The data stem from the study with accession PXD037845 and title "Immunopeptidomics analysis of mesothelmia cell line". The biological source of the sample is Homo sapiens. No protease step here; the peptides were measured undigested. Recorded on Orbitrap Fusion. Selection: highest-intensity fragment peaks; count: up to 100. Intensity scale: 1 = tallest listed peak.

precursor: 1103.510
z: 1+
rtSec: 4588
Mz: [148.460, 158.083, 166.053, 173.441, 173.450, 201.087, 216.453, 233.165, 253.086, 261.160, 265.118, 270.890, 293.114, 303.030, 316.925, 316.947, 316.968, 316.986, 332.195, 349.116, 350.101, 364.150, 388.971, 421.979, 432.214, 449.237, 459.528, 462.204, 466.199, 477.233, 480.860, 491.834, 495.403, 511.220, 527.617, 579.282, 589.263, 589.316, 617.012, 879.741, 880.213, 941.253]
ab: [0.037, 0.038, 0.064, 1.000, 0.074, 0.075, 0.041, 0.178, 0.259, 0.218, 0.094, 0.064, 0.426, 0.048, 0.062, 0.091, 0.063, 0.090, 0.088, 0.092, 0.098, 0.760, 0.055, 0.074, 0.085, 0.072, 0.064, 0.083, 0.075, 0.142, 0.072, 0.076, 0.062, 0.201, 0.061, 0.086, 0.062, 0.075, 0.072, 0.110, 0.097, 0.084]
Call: YEAIFLNSM[Oxidation] (0.99)
Mods: oxidation on M9; Matched intensity: 37%; Bond coverage: 5 of 8; Source protein: Tetratricopeptide repeat protein 27 (TTC27, Q6P3X3); Location: 43-51
Matched peaks: 364.15 is b3 | 293.11 is b2 | 253.09 is y2 | 477.23 is b4 | 265.12 is a2 | 349.12 is y3-H2O | 332.20 is int. AIF | 462.20 is y4-H2O | 449.24 is a4 | 166.05 is y1